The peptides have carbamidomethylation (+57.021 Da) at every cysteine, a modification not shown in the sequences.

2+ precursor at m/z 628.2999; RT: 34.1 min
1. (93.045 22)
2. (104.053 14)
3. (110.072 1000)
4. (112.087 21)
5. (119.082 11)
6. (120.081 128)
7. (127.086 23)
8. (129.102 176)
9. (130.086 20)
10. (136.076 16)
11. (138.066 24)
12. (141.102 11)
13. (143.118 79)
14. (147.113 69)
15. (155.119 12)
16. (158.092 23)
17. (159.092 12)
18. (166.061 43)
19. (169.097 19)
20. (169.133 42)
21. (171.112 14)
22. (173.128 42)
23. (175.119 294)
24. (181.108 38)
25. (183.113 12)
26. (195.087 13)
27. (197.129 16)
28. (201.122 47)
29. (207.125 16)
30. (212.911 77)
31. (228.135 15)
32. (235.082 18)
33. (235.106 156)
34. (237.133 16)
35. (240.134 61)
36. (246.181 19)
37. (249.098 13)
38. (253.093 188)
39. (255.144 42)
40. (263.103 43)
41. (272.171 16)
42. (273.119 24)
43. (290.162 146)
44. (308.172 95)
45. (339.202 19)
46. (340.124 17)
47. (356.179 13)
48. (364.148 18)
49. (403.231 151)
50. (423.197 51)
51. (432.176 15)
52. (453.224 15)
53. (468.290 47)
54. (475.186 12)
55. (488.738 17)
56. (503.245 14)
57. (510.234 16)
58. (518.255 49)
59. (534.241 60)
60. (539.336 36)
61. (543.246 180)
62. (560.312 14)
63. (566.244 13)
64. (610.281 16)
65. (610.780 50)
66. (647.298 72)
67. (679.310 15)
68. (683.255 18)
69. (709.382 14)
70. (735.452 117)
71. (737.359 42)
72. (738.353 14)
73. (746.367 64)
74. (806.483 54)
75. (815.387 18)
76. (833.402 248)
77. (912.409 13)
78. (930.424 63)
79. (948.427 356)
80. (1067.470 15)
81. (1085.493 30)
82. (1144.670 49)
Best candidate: GLHDSVEDIDR
Assignment confidence: secure, 99%
Mods: none
Mass error: +1.0 ppm
Share of listed intensity explained: 63%
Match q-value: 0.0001
Organism: Dreissena polymorpha
Order taken from the database: G1-L2, I9-D10
Marked peaks: 110.07 immonium H | 112.09 immonium R-NH3 | 143.12 a(2) | 158.09 y(1)-NH3 | 171.11 b(2) | 175.12 y(1) | 253.09 int HD | 273.12 y(2)-NH3 | 290.16 b(3)-H2O | 308.17 b(3) | 340.12 int HDS | 403.23 y(3) | 423.20 b(4) | 510.23 b(5) | 518.26 y(4) | 534.24 y(9)-H2O++ | 543.25 y(9)++ | 647.30 y(5) | 738.35 b(7) | 746.37 y(6) | 815.39 y(7)-H2O | 833.40 y(7) | 930.42 y(8)-H2O | 948.43 y(8) | 1067.47 y(9)-H2O | 1085.49 y(9)

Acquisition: The sample material stems from Dreissena polymorpha. Enzymatic digestion was performed using trypsin. Mass spectrometer used: Q Exactive HF.